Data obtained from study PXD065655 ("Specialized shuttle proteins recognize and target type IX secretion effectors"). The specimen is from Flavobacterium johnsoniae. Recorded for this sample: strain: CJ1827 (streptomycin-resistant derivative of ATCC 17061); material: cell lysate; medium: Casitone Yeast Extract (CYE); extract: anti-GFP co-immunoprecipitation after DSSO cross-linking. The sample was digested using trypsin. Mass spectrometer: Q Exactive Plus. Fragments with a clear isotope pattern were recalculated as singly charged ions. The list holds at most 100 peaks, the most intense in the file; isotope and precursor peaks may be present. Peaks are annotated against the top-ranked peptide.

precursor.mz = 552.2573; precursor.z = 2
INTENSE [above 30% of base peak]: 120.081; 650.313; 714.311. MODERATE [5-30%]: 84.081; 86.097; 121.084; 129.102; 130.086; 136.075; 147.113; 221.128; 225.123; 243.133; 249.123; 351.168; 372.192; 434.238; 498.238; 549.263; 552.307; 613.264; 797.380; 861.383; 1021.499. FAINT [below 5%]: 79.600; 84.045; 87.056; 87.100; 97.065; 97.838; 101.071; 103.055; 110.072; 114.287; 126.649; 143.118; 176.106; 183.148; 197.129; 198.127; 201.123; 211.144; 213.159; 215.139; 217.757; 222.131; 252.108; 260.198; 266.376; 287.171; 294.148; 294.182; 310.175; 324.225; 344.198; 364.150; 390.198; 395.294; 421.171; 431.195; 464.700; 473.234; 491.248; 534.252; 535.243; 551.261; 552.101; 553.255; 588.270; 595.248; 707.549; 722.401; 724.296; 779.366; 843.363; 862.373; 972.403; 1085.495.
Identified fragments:
147.113 y1
294.148 y2
351.168 y3
498.238 y4
613.264 y5
714.311 y6
861.383 y7
431.195 y7++
243.133 b2
390.198 b3
491.248 b4
129.102 y1-H2O
130.086 y1-NH3
287.171 y3-CH4SO
434.238 y4-CH4SO
549.263 y5-CH4SO
595.248 y5-H2O
650.313 y6-CH4SO
797.380 y7-CH4SO
843.363 y7-H2O
225.123 b2-H2O
372.192 b3-H2O
473.234 b4-H2O
588.270 b5-H2O
215.139 a2
221.128 internal TF-CO
249.123 internal TF
364.150 internal FTD
421.171 internal TDFG
84.081 imm. K-NH3
86.097 imm. L/I
120.081 imm. F
87.100 imm. L/I 13C
121.084 imm. F 13C
222.131 internal TF-CO 13C
Top hit: [+27.9949]-ITFTDFGM[+15.9949]K, possible, 50%; else IT[+27.9949]FTDFGM[+15.9949]K, possible, 40%
Protein: YceI-like domain-containing protein (SAMN05444388_101123, A0A1M5FVS6) | Taxon: Flavobacterium johnsoniae